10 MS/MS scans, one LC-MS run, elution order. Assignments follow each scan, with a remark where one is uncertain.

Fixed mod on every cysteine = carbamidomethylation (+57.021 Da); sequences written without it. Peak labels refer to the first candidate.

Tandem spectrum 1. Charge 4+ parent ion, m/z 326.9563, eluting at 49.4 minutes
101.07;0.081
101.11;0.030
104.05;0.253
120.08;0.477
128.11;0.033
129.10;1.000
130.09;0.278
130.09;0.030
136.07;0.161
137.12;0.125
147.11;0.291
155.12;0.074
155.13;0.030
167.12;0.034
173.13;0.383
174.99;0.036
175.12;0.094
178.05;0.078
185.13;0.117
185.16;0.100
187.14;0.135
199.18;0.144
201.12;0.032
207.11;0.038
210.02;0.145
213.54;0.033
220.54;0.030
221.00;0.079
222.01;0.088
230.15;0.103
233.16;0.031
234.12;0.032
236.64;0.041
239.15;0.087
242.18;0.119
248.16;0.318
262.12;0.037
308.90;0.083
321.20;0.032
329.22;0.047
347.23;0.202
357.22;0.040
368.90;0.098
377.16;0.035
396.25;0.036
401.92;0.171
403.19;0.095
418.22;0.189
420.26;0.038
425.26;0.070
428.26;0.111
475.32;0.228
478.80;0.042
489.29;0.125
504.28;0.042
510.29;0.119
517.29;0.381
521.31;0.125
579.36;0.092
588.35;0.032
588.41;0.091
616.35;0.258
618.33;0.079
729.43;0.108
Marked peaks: y1 = 147.11, y2 = 248.16, y3 = 347.23, y4 = 475.32, y5 = 588.41, y9+++ = 368.90, y10+++ = 401.92, b2 = 201.12, b5 = 618.33, y1-H2O = 129.10, y1-NH3 = 130.09, y2-H2O = 230.15, y3-H2O = 329.22, a2 = 173.13, int(RFN) = 418.22, int(VRFN) = 517.29, Imm-K = 101.11, Imm-F = 120.08
Match: TVRFNVLKVTK (high)
Calculated mass: 1303.7976 Da | Explained intensity: 54% | Neutral mass: 1303.796 Da

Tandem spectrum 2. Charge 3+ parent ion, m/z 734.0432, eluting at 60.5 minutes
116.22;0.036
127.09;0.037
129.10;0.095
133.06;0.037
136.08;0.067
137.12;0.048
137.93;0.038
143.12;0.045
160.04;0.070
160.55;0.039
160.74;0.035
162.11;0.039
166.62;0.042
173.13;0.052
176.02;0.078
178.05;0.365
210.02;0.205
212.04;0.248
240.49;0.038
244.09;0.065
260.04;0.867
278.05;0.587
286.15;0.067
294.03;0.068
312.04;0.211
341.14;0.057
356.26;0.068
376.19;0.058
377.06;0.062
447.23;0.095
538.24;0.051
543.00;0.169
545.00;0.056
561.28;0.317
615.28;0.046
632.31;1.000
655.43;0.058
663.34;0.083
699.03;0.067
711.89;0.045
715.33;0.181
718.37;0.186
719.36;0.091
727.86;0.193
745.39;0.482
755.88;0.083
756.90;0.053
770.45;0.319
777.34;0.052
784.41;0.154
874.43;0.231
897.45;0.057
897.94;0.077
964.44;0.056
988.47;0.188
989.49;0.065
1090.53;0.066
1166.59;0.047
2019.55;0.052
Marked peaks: y3 = 376.19, y4 = 447.23, y5 = 561.28, y6 = 632.31, y7 = 745.39, y8 = 874.43, y9 = 988.47, y13++ = 715.33, b2++ = 129.10, b3 = 356.26, b5 = 655.43, b6 = 770.45, b11++ = 663.34, b12++ = 727.86, b13++ = 784.41, y6-NH3 = 615.28, b12-NH3++ = 719.36, int(NE) = 244.09, int(VW) = 286.15, int(PNE) = 341.14
Match: KKVWLDPNETNEIANANSR isolated at M+1 (fairly high)
Calculated mass: 2198.1080 Da | Explained intensity: 46% | Neutral mass: 2199.108 Da (M+1 peak)

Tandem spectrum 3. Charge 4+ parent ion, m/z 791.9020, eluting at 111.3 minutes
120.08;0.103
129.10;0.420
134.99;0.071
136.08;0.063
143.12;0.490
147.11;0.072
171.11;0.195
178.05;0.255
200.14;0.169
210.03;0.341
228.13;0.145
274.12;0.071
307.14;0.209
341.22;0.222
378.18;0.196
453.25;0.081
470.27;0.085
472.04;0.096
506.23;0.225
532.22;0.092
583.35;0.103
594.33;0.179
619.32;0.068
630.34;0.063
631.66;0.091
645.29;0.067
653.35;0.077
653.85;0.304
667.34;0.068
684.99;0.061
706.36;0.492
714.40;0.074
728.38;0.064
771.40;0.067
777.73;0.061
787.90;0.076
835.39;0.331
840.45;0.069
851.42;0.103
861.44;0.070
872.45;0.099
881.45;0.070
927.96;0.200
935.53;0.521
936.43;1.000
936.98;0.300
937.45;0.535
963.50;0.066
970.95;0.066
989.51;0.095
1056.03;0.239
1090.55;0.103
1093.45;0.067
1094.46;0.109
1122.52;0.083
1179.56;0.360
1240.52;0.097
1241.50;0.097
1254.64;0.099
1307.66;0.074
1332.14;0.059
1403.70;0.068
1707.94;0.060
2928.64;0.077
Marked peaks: y1 = 147.11, y2 = 307.14, y3 = 378.18, y4 = 506.23, y5 = 619.32, y6 = 706.36, y7 = 835.39, y8 = 936.43, y10 = 1122.52, y11 = 1179.56, y16++ = 881.45, b2 = 171.11, b9++ = 532.22, b11++ = 645.29, b15++ = 872.45, y1-H2O = 129.10, y13-NH3 = 1403.70, b16-NH3++ = 927.96, b19-H2O++ = 1056.03, a2 = 143.12, int(CL) = 274.12, int(KVNQ) = 470.27
Match: AVNEKSCNCLLLKVNQIGSVTESLQACK isolated at M+1 (low); alternatively AVNEKSCNCLLLKVNQ[Deamidated]IGSVTESLQACK (very low); alternatively AVNEKSCNCLLLKVN[Deamidated]QIGSVTESLQACK (very low)
Neutral mass: 3163.579 Da (M+1 peak)

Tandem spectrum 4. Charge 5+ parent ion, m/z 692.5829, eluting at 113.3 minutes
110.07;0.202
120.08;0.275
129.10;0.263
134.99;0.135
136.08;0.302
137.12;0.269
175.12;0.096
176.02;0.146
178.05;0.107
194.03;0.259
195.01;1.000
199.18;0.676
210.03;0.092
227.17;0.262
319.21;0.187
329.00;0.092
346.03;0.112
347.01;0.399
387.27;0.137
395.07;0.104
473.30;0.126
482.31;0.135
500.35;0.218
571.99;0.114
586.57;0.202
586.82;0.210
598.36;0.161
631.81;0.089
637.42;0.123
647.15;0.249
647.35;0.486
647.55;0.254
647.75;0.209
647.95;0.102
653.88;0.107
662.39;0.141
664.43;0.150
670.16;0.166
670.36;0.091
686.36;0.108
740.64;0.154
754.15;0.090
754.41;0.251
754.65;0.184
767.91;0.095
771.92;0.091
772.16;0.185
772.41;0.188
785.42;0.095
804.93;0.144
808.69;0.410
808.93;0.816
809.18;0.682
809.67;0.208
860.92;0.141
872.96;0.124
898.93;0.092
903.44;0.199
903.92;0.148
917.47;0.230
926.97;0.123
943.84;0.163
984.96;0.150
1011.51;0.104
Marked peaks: y1 = 175.12, y3 = 387.27, y4 = 500.35, y5 = 637.42, y5++ = 319.21, y10++ = 598.36, y11++ = 662.39, y14+++ = 571.99, y28^5 = 647.15, b2 = 227.17, b11++ = 586.82, b16++ = 872.96, b18++ = 1011.51, y11-NH3++ = 653.88, a2 = 199.18, Imm-H = 110.07, Imm-F = 120.08, Imm-Y = 136.08, y28^5 isotope = 647.35, y28^5 2nd isotope = 647.55, y28^5 3rd isotope = 647.75
Match: LIFAGKQLEDGRTLSDYNIQKESTLHLVLR isolated at M+1 (fairly high)
Calculated mass: 3456.8729 Da | Explained intensity: 34% | Neutral mass: 3457.878 Da (M+1 peak)

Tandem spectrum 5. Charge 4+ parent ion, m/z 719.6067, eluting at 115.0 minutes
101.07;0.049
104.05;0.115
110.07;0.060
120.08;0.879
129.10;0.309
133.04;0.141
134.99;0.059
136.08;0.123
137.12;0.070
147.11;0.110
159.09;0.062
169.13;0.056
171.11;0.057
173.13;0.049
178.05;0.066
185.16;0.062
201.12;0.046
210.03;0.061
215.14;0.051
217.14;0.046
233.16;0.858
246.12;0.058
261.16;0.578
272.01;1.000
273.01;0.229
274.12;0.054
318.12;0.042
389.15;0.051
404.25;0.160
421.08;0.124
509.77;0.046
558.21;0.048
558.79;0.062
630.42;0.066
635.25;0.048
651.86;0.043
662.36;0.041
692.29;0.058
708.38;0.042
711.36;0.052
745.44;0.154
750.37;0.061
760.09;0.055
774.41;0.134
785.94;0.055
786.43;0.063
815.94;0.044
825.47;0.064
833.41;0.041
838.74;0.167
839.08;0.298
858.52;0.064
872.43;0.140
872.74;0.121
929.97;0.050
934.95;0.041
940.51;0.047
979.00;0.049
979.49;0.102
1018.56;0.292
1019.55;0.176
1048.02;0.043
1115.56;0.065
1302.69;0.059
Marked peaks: y1 = 147.11, y3 = 404.25, y5 = 630.42, y6 = 745.44, y7 = 858.52, y8 = 1018.56, y8++ = 509.77, y11 = 1302.69, y11++ = 651.86, y17++ = 979.00, y21+++ = 838.74, y22+++ = 872.43, b2 = 261.16, y1-H2O = 129.10, a2 = 233.16, int(LT) = 215.14, int(IC-CO) = 246.12, int(IC) = 274.12, int(CLD) = 389.15, int(PCYH) = 558.21, Imm-Q = 101.07, Imm-H = 110.07, Imm-F = 120.08, Imm-C(cam) = 133.04, Imm-Y = 136.08, y21+++ isotope = 839.08
Match: FLTPCYHPNVDTQGNICLDILKEK (fairly high)
Calculated mass: 2874.4044 Da | Explained intensity: 58% | Neutral mass: 2874.398 Da

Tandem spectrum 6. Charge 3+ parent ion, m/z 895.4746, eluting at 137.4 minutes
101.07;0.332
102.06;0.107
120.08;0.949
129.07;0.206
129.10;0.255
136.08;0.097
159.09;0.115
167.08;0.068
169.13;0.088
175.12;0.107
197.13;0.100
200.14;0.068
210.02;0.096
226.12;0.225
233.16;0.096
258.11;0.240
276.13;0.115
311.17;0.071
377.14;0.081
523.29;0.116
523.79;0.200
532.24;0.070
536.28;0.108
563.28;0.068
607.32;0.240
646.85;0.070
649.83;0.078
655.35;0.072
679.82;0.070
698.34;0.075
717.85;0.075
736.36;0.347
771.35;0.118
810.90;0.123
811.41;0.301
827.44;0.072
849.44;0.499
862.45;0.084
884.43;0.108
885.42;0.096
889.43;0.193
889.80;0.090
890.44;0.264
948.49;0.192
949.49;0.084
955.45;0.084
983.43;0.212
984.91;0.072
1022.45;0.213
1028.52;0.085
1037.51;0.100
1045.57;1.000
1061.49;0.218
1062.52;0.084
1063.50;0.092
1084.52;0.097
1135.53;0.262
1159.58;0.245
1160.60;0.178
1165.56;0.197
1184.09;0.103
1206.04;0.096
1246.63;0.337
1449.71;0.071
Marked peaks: y5 = 536.28, y6 = 607.32, y7 = 736.36, y8 = 849.44, y10 = 1045.57, y10++ = 523.29, y12 = 1246.63, b2 = 129.07, b3 = 258.11, b7 = 698.34, b12++ = 655.35, y1-H2O = 129.10, y2-H2O = 200.14, y10-NH3 = 1028.52, b12-NH3++ = 646.85, b15-NH3++ = 811.41, a2 = 101.07, int(PV-CO) = 169.13, int(PV) = 197.13, int(AFG) = 276.13, Imm-E = 102.06, Imm-F = 120.08, y10++ isotope = 523.79
Match: GAEVNQVKEQLLQSNPVLEAFGNAK isolated at M+1 (fairly high)
Calculated mass: 2682.3977 Da | Explained intensity: 54% | Neutral mass: 2683.402 Da (M+1 peak)

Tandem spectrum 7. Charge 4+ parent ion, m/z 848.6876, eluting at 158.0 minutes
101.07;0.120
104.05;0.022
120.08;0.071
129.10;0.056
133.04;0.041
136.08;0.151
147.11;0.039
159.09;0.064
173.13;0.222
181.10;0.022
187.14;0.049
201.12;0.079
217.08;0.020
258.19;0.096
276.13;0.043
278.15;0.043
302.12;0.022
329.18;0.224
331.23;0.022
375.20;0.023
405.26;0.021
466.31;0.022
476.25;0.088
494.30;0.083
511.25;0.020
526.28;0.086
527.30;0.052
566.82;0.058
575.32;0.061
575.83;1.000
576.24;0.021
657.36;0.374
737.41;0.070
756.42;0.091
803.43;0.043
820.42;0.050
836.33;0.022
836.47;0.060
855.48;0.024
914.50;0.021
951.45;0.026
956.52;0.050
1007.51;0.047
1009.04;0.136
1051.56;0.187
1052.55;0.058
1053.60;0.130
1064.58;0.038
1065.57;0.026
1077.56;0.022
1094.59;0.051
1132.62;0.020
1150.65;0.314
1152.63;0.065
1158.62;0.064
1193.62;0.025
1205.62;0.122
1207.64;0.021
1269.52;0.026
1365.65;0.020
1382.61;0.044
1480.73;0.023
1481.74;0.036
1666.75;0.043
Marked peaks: y1 = 147.11, y3 = 331.23, y7 = 657.36, y8 = 756.42, y11 = 1053.60, y11++ = 527.30, y12 = 1150.65, y12++ = 575.83, b2 = 201.12, b3 = 329.18, b4 = 476.25, b5 = 575.32, y1-H2O = 129.10, y12-H2O = 1132.62, y12-H2O++ = 566.82, a2 = 173.13, int(QF) = 276.13, int(DW) = 302.12, int(QFV) = 375.20, int(PPTVV) = 494.30, int(PGGDLA) = 511.25, Imm-Q = 101.07, Imm-F = 120.08, Imm-C(cam) = 133.04, Imm-Y = 136.08, Imm-W = 159.09
Match: SIQFVDWCPTGFKVGINYQPPTVVPGGDLAK isolated at M+1 (fairly high)
Calculated mass: 3389.7118 Da | Explained intensity: 66% | Neutral mass: 3390.721 Da (M+1 peak)

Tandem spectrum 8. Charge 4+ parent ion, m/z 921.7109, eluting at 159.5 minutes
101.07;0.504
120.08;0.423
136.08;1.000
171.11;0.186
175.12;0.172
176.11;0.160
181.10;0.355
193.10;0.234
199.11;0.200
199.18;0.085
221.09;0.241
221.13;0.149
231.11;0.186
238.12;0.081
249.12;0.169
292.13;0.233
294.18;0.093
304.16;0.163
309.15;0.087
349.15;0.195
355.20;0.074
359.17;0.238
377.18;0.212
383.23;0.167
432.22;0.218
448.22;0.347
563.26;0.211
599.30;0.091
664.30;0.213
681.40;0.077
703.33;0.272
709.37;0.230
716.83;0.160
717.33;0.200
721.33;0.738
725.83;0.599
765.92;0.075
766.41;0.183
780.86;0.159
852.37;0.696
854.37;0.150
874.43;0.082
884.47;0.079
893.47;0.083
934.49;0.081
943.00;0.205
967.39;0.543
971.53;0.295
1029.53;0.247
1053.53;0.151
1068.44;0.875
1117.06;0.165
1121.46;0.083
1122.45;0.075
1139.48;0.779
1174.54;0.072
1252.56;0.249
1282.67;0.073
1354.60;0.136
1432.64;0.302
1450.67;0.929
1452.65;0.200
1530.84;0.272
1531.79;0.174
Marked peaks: y1 = 175.12, y2 = 304.16, y3 = 432.22, y4 = 563.26, y5 = 664.30, y7 = 852.37, y8 = 967.39, y9 = 1068.44, y10 = 1139.48, y11 = 1252.56, y13 = 1450.67, y13++ = 725.83, b2 = 249.12, b3 = 377.18, b4 = 448.22, b7 = 721.33, b14++ = 709.37, b15 = 1530.84, b15++ = 765.92, b18++ = 893.47, b19++ = 943.00, b20++ = 971.53, b22++ = 1117.06, y6-H2O = 703.33, y10-H2O = 1121.46, y10-NH3 = 1122.45, y13-H2O = 1432.64, y13-H2O++ = 716.83, y13-NH3++ = 717.33, y14-H2O++ = 780.86, b2-H2O = 231.11, b3-H2O = 359.17, b18-H2O++ = 884.47, b19-NH3++ = 934.49, a2 = 221.13, int(LG) = 171.11, int(PT-H2O) = 181.10, int(GY-CO) = 193.10, int(PT) = 199.11, int(GY) = 221.09, int(YQ) = 292.13, int(GYQ) = 349.15, int(PSAV) = 355.20, int(PTLA) = 383.23, int(PTLATD) = 599.30, Imm-Q = 101.07, Imm-F = 120.08, Imm-Y = 136.08
Match: FTQAGSEVSALLGRIPSAVGYQPTLATDMGTMQER isolated at M+1 (fairly high)
Calculated mass: 3681.8131 Da | Explained intensity: 87% | Neutral mass: 3682.814 Da (M+1 peak)

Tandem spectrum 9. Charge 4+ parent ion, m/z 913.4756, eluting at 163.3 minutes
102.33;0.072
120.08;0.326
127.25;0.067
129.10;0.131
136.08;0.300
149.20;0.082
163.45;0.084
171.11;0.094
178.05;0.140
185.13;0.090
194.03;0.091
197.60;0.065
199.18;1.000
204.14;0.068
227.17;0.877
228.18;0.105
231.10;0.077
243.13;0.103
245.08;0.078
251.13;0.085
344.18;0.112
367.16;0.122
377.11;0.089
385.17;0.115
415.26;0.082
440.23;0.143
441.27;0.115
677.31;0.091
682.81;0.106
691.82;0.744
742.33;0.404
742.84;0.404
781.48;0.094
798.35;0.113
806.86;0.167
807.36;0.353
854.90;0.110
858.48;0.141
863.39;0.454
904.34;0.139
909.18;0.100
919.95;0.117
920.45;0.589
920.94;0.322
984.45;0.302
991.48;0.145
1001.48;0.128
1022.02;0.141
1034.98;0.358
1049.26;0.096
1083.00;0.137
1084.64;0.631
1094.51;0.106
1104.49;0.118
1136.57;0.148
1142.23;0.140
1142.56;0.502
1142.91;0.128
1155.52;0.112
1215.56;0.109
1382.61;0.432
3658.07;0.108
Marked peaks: y3 = 440.23, y12 = 1382.61, y12++ = 691.82, y13++ = 742.33, y14++ = 806.86, y15++ = 863.39, y16++ = 919.95, y17++ = 984.45, y18++ = 1034.98, b2 = 227.17, b4 = 441.27, b9 = 1084.64, y12-H2O++ = 682.81, y14-NH3++ = 798.35, y15-NH3++ = 854.90, y19-NH3++ = 1083.00, a2 = 199.18, int(ET) = 231.10, int(EI) = 243.13, int(ETL) = 344.18, int(PGET) = 385.17, Imm-F = 120.08, y13++ isotope = 742.84, y14++ isotope = 807.36, y16++ isotope = 920.45
Match: LIVDVIRFQPGETLTEILETPATSEQEAEHQR isolated at M+1 (fairly high)
Calculated mass: 3648.8635 Da | Explained intensity: 64% | Neutral mass: 3649.873 Da (M+1 peak)

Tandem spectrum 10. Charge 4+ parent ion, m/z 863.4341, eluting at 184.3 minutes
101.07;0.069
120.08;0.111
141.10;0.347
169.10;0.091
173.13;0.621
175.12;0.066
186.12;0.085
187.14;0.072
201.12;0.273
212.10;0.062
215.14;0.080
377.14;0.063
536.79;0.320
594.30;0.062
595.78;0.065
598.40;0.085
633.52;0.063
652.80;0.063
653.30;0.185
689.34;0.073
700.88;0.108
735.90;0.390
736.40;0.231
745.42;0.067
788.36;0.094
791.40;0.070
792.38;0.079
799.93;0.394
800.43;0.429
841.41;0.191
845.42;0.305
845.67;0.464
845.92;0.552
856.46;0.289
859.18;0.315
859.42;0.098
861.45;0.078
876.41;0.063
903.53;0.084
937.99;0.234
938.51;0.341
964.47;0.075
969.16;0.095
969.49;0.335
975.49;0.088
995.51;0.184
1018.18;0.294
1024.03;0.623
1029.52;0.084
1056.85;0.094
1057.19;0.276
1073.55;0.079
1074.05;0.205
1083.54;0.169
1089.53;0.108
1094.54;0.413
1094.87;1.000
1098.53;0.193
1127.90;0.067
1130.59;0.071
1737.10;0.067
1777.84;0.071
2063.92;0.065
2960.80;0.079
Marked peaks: y1 = 175.12, y9++ = 536.79, y10++ = 594.30, y13++ = 735.90, y14++ = 799.93, y15++ = 856.46, y16++ = 937.99, y17++ = 995.51, y18++ = 1024.03, y19++ = 1073.55, y20++ = 1130.59, y22+++ = 841.41, y25+++ = 969.16, y26+++ = 1018.18, y28+++ = 1094.54, b2 = 169.10, b10++ = 595.78, b11++ = 652.80, b14++ = 788.36, b22+++ = 845.42, y14-NH3++ = 791.40, a2 = 141.10, int(NDF) = 377.14, Imm-Q = 101.07, Imm-F = 120.08, b11++ isotope = 653.30, y14++ isotope = 800.43, y25+++ isotope = 969.49, y19++ isotope = 1074.05, y28+++ isotope = 1094.87
Match: APNDFNLRDFNVGDYIQAVLDRNLAENISR isolated at M+1 (fairly high)
Calculated mass: 3448.7124 Da | Explained intensity: 57% | Neutral mass: 3449.707 Da (M+1 peak)

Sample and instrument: The sample material stems from Homo sapiens. A method paper presenting a Bayesian model for differential expression in labelling-based quantitative proteomics, which analyses peptide-level ratios. These runs belong to a benchmark in which the UPS1 standard protein mixture was spiked in at different amounts, so the differential expression states are known. The sample: material: UPS1 protein standard spike-in; dose: 100 fmol UPS1; method: Q Exactive shotgun LC-MS/MS. Protease for the digest: trypsin. The experiment used HCD for fragmentation.